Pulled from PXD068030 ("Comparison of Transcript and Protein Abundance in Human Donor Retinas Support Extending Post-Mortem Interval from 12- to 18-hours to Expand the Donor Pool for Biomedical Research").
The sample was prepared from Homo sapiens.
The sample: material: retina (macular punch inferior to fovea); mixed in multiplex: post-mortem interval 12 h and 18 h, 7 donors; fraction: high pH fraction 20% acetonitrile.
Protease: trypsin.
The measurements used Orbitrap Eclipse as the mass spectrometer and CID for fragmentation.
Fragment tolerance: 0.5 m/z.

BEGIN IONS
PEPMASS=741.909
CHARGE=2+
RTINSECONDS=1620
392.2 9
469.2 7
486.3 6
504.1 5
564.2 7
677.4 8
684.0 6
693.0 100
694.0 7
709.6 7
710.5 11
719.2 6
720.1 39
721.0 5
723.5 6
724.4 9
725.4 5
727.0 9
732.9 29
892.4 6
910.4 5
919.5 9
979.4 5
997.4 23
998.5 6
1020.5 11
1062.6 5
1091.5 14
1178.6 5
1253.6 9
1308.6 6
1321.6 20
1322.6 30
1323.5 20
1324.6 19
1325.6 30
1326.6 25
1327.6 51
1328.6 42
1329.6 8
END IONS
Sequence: [TMTpro]-SATSTSASPTLR (near certain)
Modifications: a TMTpro tag on the N-terminus
Intensity explained: 24%
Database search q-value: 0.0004
Protein: Auxilin (DNAJC6, O75061)
Protein positions: 563-574
Taxon: Homo sapiens
Observed mass: 1481.803 Da
Fragment ions:
392.2: b1
469.2: y4-NH3
486.3: y4
564.2: b3
724.4: a5
732.9: prec-H2O++
892.4: b7-H2O
910.4: b7
919.5: y9
979.4: b8-H2O
997.4: b8
998.5: b8 M+1
1020.5: y10
1091.5: y11
1308.6: b11